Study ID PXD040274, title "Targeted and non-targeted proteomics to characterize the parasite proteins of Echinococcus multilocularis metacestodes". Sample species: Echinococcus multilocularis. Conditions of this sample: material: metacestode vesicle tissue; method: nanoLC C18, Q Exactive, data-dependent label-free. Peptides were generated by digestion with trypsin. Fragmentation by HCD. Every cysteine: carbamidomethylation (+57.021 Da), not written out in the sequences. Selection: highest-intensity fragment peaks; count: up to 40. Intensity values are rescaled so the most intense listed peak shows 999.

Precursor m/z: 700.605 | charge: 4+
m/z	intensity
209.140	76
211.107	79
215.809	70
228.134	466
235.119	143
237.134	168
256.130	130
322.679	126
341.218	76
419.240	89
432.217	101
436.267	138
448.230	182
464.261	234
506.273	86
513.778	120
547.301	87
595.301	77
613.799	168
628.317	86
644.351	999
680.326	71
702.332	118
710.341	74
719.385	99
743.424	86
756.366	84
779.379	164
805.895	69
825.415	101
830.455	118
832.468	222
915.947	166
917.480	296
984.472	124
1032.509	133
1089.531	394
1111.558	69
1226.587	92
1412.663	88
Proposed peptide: LNVHPSAIHGYVVGEHGDSSVPVWSR
Posterior probability: 0.99
Could also be: none found
Modified residues: none
Formula: C125H187N37O37
Theoretical neutral mass: 2798.3889 Da
Intensity explained: 88%
Bonds covered: 18 of 25
Observed mass: 2798.391 Da
Order not shown by the fragments: L1-N2, V3-H4, P5-A7, G14-E15, W24-R26
Ions assigned:
* 644.351 = y5
* 228.134 = b2
* 1089.531 = y10
* 917.480 = y8
* 464.261 = b4
* 832.468 = b8
* 448.230 = y3
* 237.134 = int(VH)
* 613.799 = y11^2+
* 915.947 = y17^2+
* 779.379 = y22^3+
* 235.119 = int(HP)
* 436.267 = a4
* 1032.509 = y9
* 256.130 = int(PSA)
* 322.679 = y5^2+
* 984.472 = y18^2+
* 513.778 = b10^2+
* 830.455 = y7
* 719.385 = b7
* 1226.587 = y11
* 1412.663 = y13
* 547.301 = y4
* 743.424 = y6
* 506.273 = int(PSAIH)
* 628.317 = b18^3+
* 756.366 = y14^2+
* 211.107 = b2-NH3
* 595.301 = b11^2+
* 209.140 = int(VH-CO)
* 805.895 = y15^2+